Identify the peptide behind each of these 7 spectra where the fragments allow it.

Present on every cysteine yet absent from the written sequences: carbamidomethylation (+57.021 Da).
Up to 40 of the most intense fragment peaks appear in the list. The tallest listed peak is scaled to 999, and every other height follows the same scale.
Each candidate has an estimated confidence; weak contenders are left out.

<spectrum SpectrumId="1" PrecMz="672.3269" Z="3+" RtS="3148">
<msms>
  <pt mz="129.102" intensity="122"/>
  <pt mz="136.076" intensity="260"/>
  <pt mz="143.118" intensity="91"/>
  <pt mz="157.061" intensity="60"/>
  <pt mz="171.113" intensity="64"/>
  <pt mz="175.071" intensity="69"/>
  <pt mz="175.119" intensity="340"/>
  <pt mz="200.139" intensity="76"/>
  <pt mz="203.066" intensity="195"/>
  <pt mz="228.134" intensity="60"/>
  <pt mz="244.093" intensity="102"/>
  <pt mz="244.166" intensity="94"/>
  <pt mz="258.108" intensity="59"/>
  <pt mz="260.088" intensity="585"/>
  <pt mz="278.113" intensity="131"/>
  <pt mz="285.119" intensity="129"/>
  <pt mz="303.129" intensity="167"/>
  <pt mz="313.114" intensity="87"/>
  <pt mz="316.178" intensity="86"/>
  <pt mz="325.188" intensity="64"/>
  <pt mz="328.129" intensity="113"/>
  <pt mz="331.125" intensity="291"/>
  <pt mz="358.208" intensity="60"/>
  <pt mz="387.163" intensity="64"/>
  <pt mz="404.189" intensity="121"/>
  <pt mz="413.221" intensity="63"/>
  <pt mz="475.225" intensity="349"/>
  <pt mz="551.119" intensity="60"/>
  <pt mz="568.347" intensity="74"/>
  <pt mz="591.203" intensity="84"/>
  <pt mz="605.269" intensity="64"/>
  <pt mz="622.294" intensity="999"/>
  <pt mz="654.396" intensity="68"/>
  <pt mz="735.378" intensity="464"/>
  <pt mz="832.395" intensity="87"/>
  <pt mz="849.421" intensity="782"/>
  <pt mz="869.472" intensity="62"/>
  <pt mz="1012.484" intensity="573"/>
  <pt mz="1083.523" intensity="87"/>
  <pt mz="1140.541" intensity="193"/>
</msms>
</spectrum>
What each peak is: 136.076 immonium Y, 175.119 y1, 200.139 internal-NI-CO, 228.134 internal-NI, 278.113 internal-YN, 387.163 y3-NH3, 404.189 y3, 475.225 y4, 605.269 y5-NH3, 622.294 y5, 735.378 y6, 832.395 y7-NH3, 849.421 y7, 1012.484 y8, 1083.523 y9, 1140.541 y10
Call: (+42.01)-GFLWKSNGAYNIFANDR
Estimated confidence: 80%
Could also be: GFLWK(+42.01)SNGAYNIFANDR 10%
Positional isomers that this scan does not fully resolve.

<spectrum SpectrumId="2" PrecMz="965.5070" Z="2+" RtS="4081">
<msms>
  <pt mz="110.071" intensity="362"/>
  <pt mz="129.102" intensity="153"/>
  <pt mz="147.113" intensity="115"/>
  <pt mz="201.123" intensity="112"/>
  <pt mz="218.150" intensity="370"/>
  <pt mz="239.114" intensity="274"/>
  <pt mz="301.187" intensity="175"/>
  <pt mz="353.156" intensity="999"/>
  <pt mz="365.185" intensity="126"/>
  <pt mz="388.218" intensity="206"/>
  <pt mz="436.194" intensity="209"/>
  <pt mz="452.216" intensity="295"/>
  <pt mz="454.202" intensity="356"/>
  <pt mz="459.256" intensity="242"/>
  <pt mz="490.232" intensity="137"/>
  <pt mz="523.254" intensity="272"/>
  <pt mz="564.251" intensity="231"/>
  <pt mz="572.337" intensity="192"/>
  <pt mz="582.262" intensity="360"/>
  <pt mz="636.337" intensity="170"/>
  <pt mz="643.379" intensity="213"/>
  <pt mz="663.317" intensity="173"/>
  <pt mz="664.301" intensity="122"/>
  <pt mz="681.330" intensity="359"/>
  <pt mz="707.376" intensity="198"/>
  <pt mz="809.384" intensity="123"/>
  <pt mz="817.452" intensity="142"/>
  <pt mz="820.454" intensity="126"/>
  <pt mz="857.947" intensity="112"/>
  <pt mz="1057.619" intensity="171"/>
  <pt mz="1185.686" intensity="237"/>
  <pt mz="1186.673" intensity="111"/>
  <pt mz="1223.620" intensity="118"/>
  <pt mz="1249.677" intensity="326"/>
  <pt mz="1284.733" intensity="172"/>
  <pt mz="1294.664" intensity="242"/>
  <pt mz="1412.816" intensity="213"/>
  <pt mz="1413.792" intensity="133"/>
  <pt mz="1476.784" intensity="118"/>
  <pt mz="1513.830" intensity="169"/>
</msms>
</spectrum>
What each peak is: 110.071 immonium H, 129.102 y1-H2O, 147.113 y1, 201.123 y2-NH3, 218.150 y2, 239.114 internal-HT, 301.187 y3-CH4SO, 353.156 b3, 365.185 y3, 388.218 y4-CH4SO, 436.194 b4-H2O, 452.216 y4, 454.202 b4, 459.256 y5-CH4SO, 490.232 b9-H2O^2, 523.254 y5, 564.251 b5-H2O, 572.337 y6-CH4SO, 582.262 b5, 636.337 y6, 643.379 y7-CH4SO, 663.317 b6-H2O, 664.301 b6-NH3, 681.330 b6, 707.376 y7, 809.384 b7, 820.454 y8, 857.947 y16^2, 1057.619 y11-CH4SO, 1185.686 y12-CH4SO, 1223.620 b11, 1249.677 y12, 1294.664 b12, 1412.816 y14-CH4SO
Call: TNHTQVQSTLLALASM(+15.99)AK
Estimated confidence: 99%
Could also be: none found
Precursor error: +0.3 ppm
Matched intensity: 91%

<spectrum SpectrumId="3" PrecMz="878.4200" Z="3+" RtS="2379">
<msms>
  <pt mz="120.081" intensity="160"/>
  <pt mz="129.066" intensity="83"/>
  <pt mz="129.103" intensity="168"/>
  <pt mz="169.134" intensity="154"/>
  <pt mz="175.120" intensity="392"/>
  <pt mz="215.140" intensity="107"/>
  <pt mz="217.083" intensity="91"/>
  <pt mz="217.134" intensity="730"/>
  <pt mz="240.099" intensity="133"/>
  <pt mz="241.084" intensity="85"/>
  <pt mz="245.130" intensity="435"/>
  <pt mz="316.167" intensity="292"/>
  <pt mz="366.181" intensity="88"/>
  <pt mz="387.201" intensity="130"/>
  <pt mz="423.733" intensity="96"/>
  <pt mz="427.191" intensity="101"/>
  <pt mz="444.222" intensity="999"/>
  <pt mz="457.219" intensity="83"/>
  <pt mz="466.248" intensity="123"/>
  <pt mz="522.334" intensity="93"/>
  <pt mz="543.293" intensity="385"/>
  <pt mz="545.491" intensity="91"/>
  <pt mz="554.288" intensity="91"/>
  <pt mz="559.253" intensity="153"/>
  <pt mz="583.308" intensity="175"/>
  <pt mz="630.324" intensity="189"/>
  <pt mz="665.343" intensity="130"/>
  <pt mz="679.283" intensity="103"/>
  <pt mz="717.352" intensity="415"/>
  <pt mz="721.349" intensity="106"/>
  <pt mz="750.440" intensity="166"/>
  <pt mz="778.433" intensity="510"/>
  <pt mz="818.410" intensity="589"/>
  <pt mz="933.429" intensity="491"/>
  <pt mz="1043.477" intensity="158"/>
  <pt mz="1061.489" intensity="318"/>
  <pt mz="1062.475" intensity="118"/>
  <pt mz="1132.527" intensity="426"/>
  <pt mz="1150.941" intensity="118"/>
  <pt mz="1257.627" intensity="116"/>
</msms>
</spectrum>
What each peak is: 120.081 immonium F, 169.134 a2, 175.120 y1, 217.083 internal-ES, 217.134 internal-PF-CO, 245.130 internal-PF, 316.167 internal-PFA, 387.201 y3, 427.191 y4-NH3, 444.222 y4, 543.293 y5, 559.253 internal-PFAQD, 583.308 b5, 630.324 y6, 717.352 y7, 818.410 y8, 933.429 y9, 1043.477 y10-H2O, 1061.489 y10, 1132.527 y11
Call: PVKEESSELEQPFAQDTSSVGPDR at M+1
Estimated confidence: 90%
Could also be: none found
Matched intensity: 72%

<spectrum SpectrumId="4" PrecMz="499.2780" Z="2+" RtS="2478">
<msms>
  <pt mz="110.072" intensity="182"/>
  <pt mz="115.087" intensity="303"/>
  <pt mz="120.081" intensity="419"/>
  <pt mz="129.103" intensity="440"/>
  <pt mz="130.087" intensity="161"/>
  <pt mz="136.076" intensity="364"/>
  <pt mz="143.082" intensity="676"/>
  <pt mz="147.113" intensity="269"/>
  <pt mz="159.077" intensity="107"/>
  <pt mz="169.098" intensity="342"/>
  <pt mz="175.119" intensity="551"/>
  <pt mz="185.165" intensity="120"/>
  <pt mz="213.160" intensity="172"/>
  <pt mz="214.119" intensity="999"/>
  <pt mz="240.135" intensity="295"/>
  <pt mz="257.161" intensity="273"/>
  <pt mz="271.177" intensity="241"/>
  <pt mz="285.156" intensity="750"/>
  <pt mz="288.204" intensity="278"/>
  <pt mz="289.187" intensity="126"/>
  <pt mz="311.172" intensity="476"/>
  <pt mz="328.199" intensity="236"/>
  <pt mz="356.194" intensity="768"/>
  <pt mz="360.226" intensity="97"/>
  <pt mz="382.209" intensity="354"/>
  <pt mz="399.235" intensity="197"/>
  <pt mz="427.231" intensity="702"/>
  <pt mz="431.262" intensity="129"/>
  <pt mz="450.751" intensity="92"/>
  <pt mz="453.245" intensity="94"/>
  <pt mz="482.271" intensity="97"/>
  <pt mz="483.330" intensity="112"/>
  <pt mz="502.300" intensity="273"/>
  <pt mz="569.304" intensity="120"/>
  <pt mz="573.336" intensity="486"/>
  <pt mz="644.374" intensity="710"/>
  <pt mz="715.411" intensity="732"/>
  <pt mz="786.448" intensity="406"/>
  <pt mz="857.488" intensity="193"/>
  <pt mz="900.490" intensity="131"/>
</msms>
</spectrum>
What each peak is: 129.103 y1-H2O, 130.087 y1-NH3, 147.113 y1, 214.119 internal-AAA, 271.177 y3-H2O, 285.156 internal-AAAA, 289.187 y3, 360.226 y4, 431.262 y5, 502.300 y6, 573.336 y7, 644.374 y8, 715.411 y9, 786.448 y10, 857.488 y11
Call: (+43.01)-PAAAAAAAAAAK
Estimated confidence: 99%
Could also be: none found
Precursor error: +6.2 ppm
Matched intensity: 45%

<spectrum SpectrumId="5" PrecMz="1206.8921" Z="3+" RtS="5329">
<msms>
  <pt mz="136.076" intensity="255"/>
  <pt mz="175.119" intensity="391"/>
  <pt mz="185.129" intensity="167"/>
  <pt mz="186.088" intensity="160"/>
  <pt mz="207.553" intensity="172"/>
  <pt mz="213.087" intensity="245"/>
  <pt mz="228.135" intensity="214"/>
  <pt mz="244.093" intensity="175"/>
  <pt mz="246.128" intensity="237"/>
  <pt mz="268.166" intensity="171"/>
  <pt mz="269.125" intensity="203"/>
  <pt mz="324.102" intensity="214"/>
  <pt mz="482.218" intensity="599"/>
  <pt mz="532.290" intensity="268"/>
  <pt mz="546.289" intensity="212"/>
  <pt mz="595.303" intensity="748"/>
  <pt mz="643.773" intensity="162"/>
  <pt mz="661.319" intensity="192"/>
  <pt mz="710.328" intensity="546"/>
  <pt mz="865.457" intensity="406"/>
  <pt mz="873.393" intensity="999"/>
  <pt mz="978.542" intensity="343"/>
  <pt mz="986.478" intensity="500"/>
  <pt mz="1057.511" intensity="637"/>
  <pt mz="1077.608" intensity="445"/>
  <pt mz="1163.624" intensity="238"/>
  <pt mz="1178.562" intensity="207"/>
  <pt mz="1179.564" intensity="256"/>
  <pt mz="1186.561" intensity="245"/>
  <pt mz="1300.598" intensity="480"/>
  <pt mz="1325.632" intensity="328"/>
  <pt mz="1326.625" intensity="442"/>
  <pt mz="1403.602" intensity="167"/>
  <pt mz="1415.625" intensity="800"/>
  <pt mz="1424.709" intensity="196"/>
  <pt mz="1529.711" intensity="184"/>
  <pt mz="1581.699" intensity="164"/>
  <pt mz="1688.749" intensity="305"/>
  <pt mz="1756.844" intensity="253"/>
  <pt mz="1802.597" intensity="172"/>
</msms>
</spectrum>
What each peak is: 136.076 immonium Y, 175.119 y1, 185.129 internal-AL, 186.088 b2, 244.093 internal-EN, 269.125 b3-H2O, 324.102 internal-YC, 482.218 y3, 595.303 y4, 710.328 y5, 865.457 b8, 873.393 y6, 978.542 b9, 986.478 y7, 1057.511 y8, 1077.608 b10, 1186.561 y9, 1300.598 y10, 1415.625 y11, 1688.749 y13
Call: NATLSIHQLVENTDETYCIDNEALYDICFR at M+1
Estimated confidence: 80%
Could also be: NATLSIHQLVEN(+0.98)TDETYCIDNEALYDICFR 10%
A deamidated peptide is hard to tell from a heavier isotope of the unmodified one.

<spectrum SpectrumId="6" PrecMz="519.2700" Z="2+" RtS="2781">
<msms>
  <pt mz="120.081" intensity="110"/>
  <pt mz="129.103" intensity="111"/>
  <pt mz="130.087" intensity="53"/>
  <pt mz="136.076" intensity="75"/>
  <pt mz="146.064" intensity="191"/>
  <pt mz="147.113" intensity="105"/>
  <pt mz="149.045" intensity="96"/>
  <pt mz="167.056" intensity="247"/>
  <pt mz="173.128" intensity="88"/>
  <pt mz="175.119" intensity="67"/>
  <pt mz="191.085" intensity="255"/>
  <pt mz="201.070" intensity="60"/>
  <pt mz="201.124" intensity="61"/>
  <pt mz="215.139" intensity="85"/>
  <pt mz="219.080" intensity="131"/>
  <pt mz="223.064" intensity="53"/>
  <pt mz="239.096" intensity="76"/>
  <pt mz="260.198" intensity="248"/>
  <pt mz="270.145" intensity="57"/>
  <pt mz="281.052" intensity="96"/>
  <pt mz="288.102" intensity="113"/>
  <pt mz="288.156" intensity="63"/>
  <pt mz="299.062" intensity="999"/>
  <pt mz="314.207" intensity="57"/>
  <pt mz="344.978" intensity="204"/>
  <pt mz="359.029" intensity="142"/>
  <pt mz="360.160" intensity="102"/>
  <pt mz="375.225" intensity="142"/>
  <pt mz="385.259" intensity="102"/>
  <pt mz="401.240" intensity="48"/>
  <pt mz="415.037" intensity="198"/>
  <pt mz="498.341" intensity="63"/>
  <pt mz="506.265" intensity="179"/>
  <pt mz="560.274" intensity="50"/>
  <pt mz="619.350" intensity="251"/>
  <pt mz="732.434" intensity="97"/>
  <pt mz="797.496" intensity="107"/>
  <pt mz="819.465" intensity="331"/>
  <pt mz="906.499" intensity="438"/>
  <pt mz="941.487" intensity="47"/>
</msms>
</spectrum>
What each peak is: 129.103 y1-H2O, 130.087 y1-NH3, 147.113 y1, 173.128 internal-SL-CO, 191.085 a2, 201.070 b2-H2O, 201.124 internal-SL, 219.080 b2, 260.198 y2, 270.145 internal-SSL-H2O, 288.102 b3-H2O, 288.156 internal-SSL, 314.207 internal-SLL, 360.160 internal-LMD, 375.225 y3, 401.240 internal-SSLL, 506.265 y4, 619.350 y5, 732.434 y6, 819.465 y7, 906.499 y8
Call: MSSLLMDLK
Estimated confidence: 99%
Could also be: none found
Precursor error: -4.1 ppm
Matched intensity: 50%

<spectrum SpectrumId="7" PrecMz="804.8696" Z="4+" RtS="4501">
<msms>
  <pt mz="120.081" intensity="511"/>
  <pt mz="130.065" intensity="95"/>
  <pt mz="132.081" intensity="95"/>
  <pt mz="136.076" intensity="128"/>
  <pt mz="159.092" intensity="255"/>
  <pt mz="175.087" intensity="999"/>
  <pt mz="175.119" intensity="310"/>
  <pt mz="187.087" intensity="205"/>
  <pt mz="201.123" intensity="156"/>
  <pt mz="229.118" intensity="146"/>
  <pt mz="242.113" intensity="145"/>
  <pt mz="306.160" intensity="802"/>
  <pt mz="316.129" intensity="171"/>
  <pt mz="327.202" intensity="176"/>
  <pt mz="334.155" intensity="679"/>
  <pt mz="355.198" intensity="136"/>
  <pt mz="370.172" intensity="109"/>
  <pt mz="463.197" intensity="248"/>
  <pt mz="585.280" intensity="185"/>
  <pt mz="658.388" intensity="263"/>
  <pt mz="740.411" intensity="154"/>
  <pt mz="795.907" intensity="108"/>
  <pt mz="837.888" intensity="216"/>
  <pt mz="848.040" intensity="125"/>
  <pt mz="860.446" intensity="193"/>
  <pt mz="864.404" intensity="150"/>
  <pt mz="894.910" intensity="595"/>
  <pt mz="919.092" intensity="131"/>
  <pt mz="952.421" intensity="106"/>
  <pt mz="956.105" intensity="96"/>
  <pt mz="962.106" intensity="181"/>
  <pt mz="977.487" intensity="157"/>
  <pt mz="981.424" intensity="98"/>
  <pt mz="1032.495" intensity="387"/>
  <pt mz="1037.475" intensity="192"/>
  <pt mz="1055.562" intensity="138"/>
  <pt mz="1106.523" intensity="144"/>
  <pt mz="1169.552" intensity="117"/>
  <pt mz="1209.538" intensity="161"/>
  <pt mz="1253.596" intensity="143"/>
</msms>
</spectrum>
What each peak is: 120.081 immonium F, 136.076 immonium Y, 159.092 immonium W, 306.160 a2, 334.155 b2, 463.197 b3, 837.888 y15-NH3^2, 848.040 y23^3, 894.910 y16^2, 952.421 y17^2, 1037.475 y19^2
Call: FWEVISDEHGIDPTGSYHGDSDLQ(+0.98)LERI
Estimated confidence: 60%
Could also be: none found

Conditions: Sample from Homo sapiens. The data were collected using HCD fragmentation.